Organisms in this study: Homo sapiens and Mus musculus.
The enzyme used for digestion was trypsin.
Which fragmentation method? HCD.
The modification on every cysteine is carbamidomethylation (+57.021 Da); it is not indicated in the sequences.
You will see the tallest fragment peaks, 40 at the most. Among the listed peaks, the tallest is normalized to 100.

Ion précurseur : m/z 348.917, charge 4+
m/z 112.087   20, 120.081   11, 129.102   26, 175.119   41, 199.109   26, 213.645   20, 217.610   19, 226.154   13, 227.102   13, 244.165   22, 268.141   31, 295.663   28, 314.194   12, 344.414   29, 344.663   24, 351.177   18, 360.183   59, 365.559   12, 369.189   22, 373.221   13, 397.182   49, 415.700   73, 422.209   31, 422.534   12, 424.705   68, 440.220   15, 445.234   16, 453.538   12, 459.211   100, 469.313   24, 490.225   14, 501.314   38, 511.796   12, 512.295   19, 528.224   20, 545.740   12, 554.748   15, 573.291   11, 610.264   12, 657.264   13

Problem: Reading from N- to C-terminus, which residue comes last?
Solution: R = arginine.

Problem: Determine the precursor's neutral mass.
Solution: 1391.639 Da, the result of (m/z minus 1.00728) times 4.

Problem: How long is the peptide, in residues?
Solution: Residues: 10.

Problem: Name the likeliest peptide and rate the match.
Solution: QREMEEQMRR
Match confidence: 99%

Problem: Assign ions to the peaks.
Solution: 112.09 Imm-R-17 | 175.12 y1 | 268.14 b2-17 | 295.66 y4^2 | 314.19 y2-17 | 344.41 prec-18^4 | 344.66 prec-17^4 | 351.18 y5-18^2 | 360.18 y5^2 | 397.18 b3-17 | 415.70 y6-18^2 | 424.71 y6^2 | 445.23 y3-17 | 490.23 y7^2 | 528.22 b4-17 | 545.74 y8-18^2 | 554.75 y8^2 | 573.29 y4-17 | 657.26 b5-17

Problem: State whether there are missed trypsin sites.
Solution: Yes; the enzyme missed 2, after R2 and R9.